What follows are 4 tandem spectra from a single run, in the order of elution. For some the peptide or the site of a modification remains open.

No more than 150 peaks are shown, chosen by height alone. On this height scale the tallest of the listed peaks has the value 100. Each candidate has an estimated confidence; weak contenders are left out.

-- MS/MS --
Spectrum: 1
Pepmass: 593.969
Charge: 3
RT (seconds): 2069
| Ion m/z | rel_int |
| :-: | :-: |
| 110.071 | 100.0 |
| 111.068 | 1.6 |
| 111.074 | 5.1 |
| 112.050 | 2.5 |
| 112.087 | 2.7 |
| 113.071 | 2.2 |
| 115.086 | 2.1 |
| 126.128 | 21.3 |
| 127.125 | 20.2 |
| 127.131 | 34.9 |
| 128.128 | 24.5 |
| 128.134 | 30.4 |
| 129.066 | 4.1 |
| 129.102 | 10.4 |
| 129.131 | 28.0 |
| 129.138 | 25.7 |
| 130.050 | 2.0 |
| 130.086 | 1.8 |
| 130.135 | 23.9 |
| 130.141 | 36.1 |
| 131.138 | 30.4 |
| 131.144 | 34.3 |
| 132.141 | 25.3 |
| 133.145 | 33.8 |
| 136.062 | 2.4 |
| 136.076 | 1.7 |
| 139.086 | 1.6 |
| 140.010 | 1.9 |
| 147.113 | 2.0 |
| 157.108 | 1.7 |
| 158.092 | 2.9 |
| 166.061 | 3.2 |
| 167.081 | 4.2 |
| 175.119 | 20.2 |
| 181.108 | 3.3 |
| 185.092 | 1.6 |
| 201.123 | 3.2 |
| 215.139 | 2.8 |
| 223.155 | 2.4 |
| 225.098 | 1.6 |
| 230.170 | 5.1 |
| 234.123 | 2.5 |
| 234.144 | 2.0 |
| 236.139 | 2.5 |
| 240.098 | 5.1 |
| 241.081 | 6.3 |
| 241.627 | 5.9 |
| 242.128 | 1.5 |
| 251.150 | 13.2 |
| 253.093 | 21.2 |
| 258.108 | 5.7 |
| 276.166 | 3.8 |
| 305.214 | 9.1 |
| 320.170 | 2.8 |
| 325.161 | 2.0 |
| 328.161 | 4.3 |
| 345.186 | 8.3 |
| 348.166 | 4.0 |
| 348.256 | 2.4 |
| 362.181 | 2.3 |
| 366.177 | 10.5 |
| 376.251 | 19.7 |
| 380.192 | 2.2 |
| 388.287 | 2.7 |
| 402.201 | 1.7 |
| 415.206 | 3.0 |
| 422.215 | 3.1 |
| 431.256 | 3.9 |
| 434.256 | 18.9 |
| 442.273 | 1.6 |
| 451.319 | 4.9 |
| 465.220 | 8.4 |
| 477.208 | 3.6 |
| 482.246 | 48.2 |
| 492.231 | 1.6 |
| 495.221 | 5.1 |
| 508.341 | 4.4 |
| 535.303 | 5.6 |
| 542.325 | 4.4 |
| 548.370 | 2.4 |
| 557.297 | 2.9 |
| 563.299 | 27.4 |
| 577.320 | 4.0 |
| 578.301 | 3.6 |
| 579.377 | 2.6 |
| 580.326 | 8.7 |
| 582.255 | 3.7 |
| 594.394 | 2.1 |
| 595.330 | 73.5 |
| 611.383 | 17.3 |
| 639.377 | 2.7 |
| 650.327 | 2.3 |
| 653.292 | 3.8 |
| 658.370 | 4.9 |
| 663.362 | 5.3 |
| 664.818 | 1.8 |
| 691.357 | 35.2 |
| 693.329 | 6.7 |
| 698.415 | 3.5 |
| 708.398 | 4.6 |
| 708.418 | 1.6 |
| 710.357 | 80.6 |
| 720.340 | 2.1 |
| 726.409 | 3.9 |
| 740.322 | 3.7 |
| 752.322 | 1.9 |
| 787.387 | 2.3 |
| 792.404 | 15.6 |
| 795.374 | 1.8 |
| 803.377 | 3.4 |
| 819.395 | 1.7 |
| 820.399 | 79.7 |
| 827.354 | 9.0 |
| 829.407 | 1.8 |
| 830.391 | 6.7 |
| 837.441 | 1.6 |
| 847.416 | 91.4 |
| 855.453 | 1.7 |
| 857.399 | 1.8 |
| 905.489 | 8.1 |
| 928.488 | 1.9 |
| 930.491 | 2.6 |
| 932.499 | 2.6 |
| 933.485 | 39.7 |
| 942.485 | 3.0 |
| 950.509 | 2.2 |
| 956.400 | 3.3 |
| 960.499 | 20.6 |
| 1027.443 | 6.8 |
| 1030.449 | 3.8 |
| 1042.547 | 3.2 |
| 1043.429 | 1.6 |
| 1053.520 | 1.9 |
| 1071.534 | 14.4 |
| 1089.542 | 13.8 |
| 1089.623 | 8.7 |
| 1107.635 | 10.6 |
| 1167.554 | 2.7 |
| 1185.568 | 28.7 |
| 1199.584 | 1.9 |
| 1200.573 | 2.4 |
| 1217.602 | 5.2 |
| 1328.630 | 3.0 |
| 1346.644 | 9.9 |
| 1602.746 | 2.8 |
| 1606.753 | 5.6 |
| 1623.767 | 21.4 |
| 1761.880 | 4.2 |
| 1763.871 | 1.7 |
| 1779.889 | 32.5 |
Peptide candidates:
#1 [TMTpro]-EEQELHDIHS[Dehydrated]TR [0.90]
Explained intensity: 76%; Cleavages seen: 11 of 11
Marked peaks:
imm H 110.071
imm H M+1 111.074
imm R-17 112.087
tag reporter 126.128
tag reporter 127.125
tag reporter 127.131
tag reporter 128.128
tag reporter 128.134
tag reporter 129.131
tag reporter 129.138
tag reporter 130.135
tag reporter 130.141
tag reporter 131.138
tag reporter 131.144
tag reporter 132.141
tag reporter 133.145
y1-18 157.108
y1-17 158.092
y1 175.119
int. LH-28 223.155
int. HD-28 225.098
int. EQ-18 240.098
y4^2 241.627
y4^2 M+1 242.128
int. LH 251.150
int. HD 253.093
int. EQ 258.108
y2 276.166
intact tag 305.214
int. IHS[Dehydrated] 320.170
y3-17 328.161
y3 345.186
int. ELH-18 362.181
int. LHD 366.177
int. ELH 380.192
y7-18^2 415.206
b1 434.256
y4-17 465.220
y4 482.246
int. ELHD 495.221
a2 535.303
b2 563.299
y5-18 577.320
y5-17 578.301
a3 663.362
y11-18^2 664.818
b3 691.357
y6-17 693.329
y6 710.357
a4 792.404
b4-17 803.377
b4 820.399
y7-18 829.407
y7-17 830.391
y7 847.416
a5 905.489
b5 933.485
y8-18 942.485
y8 960.499
b6-17 1053.520
y9-18 1071.534
y9 1089.542
b7-18 1167.554
b7 1185.568
y10-18 1199.584
y10-17 1200.573
y10 1217.602
y11-18 1328.630
y11 1346.644
precursor 1779.889

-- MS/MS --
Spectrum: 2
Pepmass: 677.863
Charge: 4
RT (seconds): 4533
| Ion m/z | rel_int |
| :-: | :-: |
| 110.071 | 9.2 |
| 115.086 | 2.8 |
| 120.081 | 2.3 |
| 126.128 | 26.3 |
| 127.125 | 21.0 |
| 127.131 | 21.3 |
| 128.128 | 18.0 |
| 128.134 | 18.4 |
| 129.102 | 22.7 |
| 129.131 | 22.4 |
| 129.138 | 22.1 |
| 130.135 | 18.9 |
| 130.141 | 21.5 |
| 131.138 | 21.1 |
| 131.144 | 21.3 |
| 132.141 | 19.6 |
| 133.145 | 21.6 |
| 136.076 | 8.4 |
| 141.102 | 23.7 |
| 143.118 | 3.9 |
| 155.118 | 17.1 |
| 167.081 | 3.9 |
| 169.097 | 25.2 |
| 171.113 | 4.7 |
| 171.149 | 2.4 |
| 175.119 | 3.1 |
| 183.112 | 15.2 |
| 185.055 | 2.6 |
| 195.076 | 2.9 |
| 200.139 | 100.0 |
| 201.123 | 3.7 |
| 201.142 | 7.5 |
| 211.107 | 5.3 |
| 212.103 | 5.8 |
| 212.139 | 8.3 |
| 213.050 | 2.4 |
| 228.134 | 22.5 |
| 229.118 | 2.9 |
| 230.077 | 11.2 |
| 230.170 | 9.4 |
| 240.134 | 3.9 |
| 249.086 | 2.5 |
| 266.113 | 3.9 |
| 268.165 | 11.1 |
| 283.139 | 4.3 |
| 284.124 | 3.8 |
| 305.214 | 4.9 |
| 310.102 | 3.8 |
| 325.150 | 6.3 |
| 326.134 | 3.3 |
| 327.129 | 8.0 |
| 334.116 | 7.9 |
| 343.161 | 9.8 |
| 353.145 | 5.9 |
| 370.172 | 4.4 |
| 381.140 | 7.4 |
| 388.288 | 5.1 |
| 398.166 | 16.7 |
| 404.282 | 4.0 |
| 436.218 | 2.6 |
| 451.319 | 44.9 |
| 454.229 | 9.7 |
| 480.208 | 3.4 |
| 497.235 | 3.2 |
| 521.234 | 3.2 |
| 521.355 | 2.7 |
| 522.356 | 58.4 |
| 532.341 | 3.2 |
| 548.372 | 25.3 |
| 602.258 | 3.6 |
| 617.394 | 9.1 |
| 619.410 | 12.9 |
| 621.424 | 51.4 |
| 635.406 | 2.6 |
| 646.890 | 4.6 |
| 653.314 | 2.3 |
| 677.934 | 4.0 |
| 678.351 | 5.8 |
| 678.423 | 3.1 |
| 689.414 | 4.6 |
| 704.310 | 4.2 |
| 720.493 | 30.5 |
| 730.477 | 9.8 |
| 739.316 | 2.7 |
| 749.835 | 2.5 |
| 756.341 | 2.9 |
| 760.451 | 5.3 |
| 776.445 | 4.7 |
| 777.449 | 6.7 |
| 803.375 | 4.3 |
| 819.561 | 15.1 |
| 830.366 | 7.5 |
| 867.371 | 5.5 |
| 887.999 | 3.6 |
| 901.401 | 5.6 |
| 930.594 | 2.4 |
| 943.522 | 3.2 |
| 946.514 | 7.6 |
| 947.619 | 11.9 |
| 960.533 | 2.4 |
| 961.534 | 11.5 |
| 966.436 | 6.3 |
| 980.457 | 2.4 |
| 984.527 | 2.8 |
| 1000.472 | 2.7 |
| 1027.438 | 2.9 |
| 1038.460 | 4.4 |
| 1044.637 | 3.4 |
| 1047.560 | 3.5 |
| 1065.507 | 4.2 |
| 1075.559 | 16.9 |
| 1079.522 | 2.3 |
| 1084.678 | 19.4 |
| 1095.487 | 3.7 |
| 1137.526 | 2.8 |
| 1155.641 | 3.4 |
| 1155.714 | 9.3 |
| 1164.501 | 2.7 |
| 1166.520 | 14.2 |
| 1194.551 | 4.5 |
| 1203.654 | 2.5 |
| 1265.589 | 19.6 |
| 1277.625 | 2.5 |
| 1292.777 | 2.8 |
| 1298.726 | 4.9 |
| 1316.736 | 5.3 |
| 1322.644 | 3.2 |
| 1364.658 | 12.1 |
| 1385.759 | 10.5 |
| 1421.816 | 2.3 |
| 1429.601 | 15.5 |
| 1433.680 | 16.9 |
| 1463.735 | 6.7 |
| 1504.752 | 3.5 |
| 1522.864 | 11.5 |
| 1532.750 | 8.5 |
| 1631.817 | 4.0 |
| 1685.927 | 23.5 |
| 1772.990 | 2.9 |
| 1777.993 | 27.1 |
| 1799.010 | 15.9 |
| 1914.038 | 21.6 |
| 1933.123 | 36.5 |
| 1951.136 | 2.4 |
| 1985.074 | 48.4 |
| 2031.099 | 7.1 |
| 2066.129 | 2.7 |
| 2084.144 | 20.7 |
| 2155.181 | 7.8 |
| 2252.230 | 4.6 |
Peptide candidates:
#1 NIDNPAVADIYTEHAHQVVVAK[TMTpro] [0.99]
Explained intensity: 62%; Cleavages seen: 20 of 21
Marked peaks:
imm H 110.071
tag reporter 126.128
tag reporter 127.125
tag reporter 127.131
tag reporter 128.128
tag reporter 128.134
tag reporter 129.131
tag reporter 129.138
tag reporter 130.135
tag reporter 130.141
tag reporter 131.138
tag reporter 131.144
tag reporter 132.141
tag reporter 133.145
imm Y 136.076
int. PA-28 141.102
int. AV-28 143.118
int. PA 169.097
int. AV 171.113
a2 200.139
int. ID-28 201.123
a2 M+1 201.142
b2-17 211.107
int. NP 212.103
b2 228.134
int. ID 229.118
int. DN 230.077
int. PAV 268.165
int. NPA 283.139
intact tag 305.214
b3-18 325.150
b3-17 326.134
int. DNP 327.129
b3 343.161
int. DNPA 398.166
y1 451.319
int. PAVAD 454.229
y2 522.356
y3 621.424
y9^2 646.890
y4 720.493
y5 819.561
y6-17 930.594
y6 947.619
y15-17^2 984.527
y7 1084.678
y8 1155.714
y9 1292.777
y10 1421.816
y11 1522.864
y12 1685.927
y13 1799.010
y14 1914.038
y15 1985.074
y16-18 2066.129
y16 2084.144
y17 2155.181
y18 2252.230

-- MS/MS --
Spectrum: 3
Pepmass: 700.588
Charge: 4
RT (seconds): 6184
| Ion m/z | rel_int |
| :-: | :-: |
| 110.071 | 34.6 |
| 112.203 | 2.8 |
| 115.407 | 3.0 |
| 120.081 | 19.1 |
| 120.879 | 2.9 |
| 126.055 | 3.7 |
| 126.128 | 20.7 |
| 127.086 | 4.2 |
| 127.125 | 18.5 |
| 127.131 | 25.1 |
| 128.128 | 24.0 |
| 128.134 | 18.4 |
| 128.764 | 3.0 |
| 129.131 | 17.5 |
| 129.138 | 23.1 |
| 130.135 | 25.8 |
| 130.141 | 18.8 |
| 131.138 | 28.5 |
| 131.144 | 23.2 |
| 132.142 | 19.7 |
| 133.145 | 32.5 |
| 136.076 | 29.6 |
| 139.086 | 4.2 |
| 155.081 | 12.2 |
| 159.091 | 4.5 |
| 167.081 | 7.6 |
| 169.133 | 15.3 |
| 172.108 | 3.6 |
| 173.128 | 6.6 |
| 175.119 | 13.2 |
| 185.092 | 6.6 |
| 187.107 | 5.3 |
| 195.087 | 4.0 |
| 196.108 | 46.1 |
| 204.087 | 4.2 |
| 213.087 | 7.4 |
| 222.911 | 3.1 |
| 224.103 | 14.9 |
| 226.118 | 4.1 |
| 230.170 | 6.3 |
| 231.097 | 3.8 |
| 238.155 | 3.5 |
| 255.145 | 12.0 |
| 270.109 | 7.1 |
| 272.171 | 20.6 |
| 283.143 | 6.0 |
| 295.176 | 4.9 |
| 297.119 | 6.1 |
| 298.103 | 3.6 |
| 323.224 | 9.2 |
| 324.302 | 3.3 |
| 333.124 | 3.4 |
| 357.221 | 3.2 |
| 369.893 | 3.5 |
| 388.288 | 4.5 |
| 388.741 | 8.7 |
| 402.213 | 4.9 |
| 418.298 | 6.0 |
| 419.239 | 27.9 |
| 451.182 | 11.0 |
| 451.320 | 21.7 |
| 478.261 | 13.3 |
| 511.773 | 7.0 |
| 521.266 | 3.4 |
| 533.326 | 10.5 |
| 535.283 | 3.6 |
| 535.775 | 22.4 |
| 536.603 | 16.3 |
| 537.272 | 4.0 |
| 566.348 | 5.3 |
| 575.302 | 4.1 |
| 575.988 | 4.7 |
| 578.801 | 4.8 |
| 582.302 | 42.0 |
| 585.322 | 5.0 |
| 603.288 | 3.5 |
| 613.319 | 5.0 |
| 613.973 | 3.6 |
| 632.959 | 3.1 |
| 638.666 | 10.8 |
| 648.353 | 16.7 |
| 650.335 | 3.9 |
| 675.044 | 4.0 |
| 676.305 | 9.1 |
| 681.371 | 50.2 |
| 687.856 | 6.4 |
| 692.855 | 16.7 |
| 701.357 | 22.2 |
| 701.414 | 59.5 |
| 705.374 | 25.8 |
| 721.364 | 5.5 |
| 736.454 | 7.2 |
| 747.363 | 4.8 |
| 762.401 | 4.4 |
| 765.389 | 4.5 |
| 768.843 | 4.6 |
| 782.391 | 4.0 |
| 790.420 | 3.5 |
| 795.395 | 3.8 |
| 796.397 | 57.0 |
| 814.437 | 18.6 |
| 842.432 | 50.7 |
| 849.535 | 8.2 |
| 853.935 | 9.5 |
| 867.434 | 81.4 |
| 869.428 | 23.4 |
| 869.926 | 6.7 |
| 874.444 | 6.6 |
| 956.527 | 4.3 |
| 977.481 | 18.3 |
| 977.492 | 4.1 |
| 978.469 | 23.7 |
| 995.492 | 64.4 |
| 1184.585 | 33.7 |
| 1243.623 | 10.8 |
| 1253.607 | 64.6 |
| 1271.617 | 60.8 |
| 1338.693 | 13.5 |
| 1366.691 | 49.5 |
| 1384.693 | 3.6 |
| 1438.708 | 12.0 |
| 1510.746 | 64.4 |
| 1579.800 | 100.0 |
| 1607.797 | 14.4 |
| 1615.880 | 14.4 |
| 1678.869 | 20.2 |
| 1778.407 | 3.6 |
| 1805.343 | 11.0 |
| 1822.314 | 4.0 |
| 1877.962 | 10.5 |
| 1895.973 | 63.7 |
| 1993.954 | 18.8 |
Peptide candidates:
#1 [TMTpro]-LDDGHLN[Deamidated]NS[Phospho]LGSPVQADVYFPR [0.55]
#2 [TMTpro]-LDDGHLNN[Deamidated]S[Phospho]LGSPVQADVYFPR [0.35]
Marked peaks under the best match:
imm H 110.071
imm F 120.081
tag reporter 126.128
tag reporter 127.125
tag reporter 127.131
tag reporter 128.128
tag reporter 128.134
tag reporter 129.131
tag reporter 129.138
tag reporter 130.135
tag reporter 130.141
tag reporter 131.138
tag reporter 131.144
tag reporter 132.142
tag reporter 133.145
imm Y 136.076
int. SP-18 167.081
y1 175.119
int. SP 185.092
int. GH 195.087
y2-17 255.145
y2 272.171
y4-17^2 283.143
y3-17 402.213
b1 418.298
y3 419.239
b6^2 478.261
b2 533.326
b7^2 535.775
y4 582.302
b3 648.353
y5 681.371
b4 705.374
y6 796.397
a5 814.437
b5 842.432
b14-98^2 853.935
y7 867.434
y8-18 977.481
y8-17 978.469
y8 995.492
b8 1184.585
b9-98 1253.607
b10-98 1366.691
b12-98 1510.746
b13-98 1607.797

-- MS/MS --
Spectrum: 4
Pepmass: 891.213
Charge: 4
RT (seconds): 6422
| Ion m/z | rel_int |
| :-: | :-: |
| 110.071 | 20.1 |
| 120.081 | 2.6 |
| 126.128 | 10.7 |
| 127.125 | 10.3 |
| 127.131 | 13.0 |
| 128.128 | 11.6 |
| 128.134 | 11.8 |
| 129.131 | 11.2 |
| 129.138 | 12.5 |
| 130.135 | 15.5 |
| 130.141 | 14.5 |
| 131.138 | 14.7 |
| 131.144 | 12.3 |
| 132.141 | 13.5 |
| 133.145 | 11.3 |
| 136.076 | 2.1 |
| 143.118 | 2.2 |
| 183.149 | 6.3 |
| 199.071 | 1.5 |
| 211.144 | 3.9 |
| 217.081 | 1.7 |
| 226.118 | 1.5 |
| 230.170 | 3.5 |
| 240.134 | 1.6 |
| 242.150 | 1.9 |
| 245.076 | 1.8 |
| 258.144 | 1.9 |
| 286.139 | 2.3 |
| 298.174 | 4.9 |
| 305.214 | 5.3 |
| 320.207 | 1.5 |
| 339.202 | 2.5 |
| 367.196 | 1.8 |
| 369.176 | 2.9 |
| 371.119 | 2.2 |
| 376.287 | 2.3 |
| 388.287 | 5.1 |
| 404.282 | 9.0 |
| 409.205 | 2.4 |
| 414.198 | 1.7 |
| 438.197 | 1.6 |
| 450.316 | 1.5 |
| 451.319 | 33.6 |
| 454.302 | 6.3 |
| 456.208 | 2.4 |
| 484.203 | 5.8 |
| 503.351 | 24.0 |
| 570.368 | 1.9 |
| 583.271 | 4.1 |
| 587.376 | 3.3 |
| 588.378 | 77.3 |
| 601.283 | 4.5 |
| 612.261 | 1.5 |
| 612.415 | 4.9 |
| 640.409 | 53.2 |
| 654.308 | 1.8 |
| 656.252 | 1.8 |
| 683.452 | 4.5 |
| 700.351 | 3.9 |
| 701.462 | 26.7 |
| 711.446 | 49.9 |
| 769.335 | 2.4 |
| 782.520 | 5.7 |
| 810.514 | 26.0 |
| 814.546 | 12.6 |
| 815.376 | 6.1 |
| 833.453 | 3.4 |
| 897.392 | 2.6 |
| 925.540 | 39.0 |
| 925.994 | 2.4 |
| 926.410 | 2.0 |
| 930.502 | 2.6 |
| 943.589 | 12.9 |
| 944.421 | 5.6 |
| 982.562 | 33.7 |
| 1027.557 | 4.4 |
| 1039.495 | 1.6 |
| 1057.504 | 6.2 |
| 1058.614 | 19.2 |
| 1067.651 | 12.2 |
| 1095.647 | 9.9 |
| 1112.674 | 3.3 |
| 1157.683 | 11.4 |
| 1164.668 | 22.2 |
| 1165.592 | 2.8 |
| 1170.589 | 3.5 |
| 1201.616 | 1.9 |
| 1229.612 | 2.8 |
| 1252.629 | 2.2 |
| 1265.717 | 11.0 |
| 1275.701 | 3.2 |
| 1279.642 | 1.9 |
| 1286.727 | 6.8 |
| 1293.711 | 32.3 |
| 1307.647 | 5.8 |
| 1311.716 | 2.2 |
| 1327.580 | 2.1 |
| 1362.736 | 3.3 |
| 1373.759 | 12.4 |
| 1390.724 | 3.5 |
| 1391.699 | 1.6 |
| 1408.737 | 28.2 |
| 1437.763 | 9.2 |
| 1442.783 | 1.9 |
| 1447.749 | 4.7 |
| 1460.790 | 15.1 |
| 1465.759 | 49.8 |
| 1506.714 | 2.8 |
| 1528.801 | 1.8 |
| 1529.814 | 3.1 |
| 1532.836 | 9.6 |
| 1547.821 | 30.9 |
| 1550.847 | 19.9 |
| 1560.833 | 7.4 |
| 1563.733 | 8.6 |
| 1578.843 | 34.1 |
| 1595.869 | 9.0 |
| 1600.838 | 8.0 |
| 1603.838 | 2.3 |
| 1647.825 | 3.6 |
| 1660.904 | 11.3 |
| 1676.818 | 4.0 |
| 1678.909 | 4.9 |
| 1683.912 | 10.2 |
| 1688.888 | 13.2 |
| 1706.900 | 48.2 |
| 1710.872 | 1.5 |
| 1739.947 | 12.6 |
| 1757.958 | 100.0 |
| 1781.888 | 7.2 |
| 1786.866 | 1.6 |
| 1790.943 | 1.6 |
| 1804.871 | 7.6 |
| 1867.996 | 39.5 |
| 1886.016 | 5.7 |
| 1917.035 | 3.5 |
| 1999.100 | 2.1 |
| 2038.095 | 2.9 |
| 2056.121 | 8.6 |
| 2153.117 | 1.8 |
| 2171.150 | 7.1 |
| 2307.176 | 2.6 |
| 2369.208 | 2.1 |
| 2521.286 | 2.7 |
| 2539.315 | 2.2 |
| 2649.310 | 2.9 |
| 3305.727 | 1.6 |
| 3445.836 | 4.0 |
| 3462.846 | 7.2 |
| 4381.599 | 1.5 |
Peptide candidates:
#1 [TMTpro]-VVHAVDGLS[Phospho]EN[Deamidated]GIQPLSSSEVDELIHK[TMTpro] [0.90]
Explained intensity: 81%; Cleavages seen: 25 of 26
Marked peaks:
imm H 110.071
tag reporter 126.128
tag reporter 127.125
tag reporter 127.131
tag reporter 128.128
tag reporter 128.134
tag reporter 129.131
tag reporter 129.138
tag reporter 130.135
tag reporter 130.141
tag reporter 131.138
tag reporter 131.144
tag reporter 132.141
tag reporter 133.145
int. PL-28 183.149
int. SE-18 199.071
int. PL 211.144
int. SE 217.081
int. QP 226.118
int. IQ 242.150
int. EN[Deamidated] 245.076
int. AVD 286.139
int. PLS 298.174
intact tag 305.214
int. IQP 339.202
a1 376.287
b1 404.282
int. N[Deamidated]GIQ 414.198
y1 451.319
b2 503.351
y2-18 570.368
y2 588.378
int. PLSSSE 601.283
a3 612.415
b3 640.409
y3-18 683.452
y3 701.462
b4 711.446
a5 782.520
b5 810.514
y4 814.546
b6 925.540
y5 943.589
b7 982.562
y6 1058.614
a8 1067.651
b8 1095.647
y7 1157.683
b9-98 1164.668
y8 1286.727
b10-98 1293.711
y9 1373.759
b10 1391.699
b11-98 1408.737
y10-18 1442.783
y10 1460.790
b12-98 1465.759
b11 1506.714
y11-18 1529.814
y11 1547.821
b12 1563.733
b13-98 1578.843
y12 1660.904
b13 1676.818
b14-98 1706.900
y13-18 1739.947
y13 1757.958
b14-18 1786.866
b14 1804.871
y14-18 1867.996
y14 1886.016
b16-98 1917.035
y15 1999.100
y16-18 2038.095
y16 2056.121
y17 2171.150
b20-98 2307.176
y19-98 2369.208
b22-98 2521.286
y21-98 2539.315

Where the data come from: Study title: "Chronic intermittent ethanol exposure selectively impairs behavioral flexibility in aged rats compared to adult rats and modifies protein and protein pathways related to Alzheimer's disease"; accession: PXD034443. The sample derives from Rattus norvegicus. Conditions of this sample: material: hippocampus; time: young adult (8 weeks old at start); extract: phosphopeptide enrichment; tmt mix: ethanol gavage and water gavage rats; fraction: 3. The digest was prepared with trypsin. The peptides were measured on Q Exactive HF.